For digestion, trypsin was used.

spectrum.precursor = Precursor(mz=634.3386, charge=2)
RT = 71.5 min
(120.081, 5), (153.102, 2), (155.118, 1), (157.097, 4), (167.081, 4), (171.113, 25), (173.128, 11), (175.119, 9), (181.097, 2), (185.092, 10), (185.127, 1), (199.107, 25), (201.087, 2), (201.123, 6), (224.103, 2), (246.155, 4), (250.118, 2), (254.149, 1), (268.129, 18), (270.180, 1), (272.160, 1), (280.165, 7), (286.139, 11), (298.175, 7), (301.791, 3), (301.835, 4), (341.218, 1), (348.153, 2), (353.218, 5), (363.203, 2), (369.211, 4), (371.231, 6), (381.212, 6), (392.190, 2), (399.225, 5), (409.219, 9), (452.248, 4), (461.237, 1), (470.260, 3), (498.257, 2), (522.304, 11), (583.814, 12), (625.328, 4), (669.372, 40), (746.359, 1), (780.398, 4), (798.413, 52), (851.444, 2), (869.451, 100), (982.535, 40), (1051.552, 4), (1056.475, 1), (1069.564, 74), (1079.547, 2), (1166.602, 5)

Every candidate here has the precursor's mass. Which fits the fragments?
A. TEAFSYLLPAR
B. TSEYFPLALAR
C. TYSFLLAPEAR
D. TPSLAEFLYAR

Candidate D. Ion matches (b and y): 4 for A, 4 for B, 4 for C and 14 for D.

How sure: 0.99
Identified fragments: [(869.451, "y7"), (1069.564, "y9"), (798.413, "y6"), (669.372, "y5"), (982.535, "y8"), (199.107, "b2"), (171.113, "a2"), (268.129, "b3-H2O"), (583.814, "y10++"), (286.139, "b3"), (522.304, "y4"), (173.128, "internal SL-CO"), (185.092, "internal PS"), (409.219, "y3"), (175.119, "y1"), (280.165, "internal PSL-H2O"), (298.175, "internal PSL"), (381.212, "b4-H2O"), (201.123, "internal SL"), (371.231, "a4"), (120.081, "F immonium"), (399.225, "b4"), (167.081, "internal PS-H2O"), (246.155, "y2"), (369.211, "internal PSLA"), (452.248, "b5-H2O"), (157.097, "internal PS-CO"), (1051.552, "y9-H2O"), (780.398, "y6-H2O"), (625.328, "p-H2O++"), (470.260, "b5"), (498.257, "internal PSLAE"), (201.087, "internal AE"), (181.097, "b2-H2O"), (392.190, "y3-NH3"), (851.444, "y7-H2O"), (348.153, "internal AEF"), (254.149, "internal SLA-H2O"), (272.160, "internal SLA"), (461.237, "internal LAEF"), (185.127, "internal LA")]